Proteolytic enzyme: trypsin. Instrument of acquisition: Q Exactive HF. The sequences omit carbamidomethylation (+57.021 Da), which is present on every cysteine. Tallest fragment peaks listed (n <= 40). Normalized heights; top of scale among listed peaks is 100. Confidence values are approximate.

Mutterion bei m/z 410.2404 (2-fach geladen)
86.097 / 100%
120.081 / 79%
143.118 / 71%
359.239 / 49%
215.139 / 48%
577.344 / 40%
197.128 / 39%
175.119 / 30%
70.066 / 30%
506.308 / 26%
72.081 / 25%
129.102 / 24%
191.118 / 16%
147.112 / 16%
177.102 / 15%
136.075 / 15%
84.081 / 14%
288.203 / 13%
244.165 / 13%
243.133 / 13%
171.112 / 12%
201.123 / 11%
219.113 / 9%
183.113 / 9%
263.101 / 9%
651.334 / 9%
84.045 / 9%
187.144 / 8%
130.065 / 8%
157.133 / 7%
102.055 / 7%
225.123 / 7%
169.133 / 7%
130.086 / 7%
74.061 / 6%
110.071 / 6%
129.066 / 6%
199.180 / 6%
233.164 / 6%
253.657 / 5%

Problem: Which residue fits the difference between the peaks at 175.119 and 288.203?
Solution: A difference of 113.084 is observed; it matches leucine or isoleucine (L/I), residue mass 113.084.

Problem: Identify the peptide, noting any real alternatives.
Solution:
1. EIAFAIR	0.99

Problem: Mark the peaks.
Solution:
mz,ion
86.097,Imm-L/I
120.081,Imm-F
359.239,y3
215.139,a2
577.344,y5
175.119,y1
506.308,y4
191.118,int(AF-CO)
288.203,y2
243.133,b2
219.113,int(AF)
84.045,Imm-E-H2O
102.055,a1
225.123,b2-H2O
253.657,y4²⁺